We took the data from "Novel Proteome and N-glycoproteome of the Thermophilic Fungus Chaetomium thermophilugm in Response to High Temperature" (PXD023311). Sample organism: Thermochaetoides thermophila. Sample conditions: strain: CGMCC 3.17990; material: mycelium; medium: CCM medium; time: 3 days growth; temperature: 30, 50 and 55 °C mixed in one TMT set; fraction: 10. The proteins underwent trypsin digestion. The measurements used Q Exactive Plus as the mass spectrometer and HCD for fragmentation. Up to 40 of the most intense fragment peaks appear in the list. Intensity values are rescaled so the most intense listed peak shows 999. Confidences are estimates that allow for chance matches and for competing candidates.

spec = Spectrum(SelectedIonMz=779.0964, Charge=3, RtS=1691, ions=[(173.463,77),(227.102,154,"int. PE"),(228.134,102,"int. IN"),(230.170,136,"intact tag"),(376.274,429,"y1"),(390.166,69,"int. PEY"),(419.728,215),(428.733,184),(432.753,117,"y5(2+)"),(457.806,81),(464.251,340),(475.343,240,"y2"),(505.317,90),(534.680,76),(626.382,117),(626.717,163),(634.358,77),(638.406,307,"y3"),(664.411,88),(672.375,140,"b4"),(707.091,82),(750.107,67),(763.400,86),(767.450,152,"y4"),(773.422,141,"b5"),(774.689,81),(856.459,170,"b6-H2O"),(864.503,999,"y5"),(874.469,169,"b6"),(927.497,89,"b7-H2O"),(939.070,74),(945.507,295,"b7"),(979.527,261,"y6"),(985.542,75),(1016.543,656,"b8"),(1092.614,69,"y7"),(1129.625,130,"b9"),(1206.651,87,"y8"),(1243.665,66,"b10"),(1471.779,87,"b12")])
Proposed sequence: [+229.1629]-VVEDTTAAINLDPEYVK[+229.1629], almost certain
Formula: C99[13C]8H173N21[15N]2O34 | Explained intensity: 72% | Neutral mass: 2334.267 Da | Order not shown by the fragments: V1-D4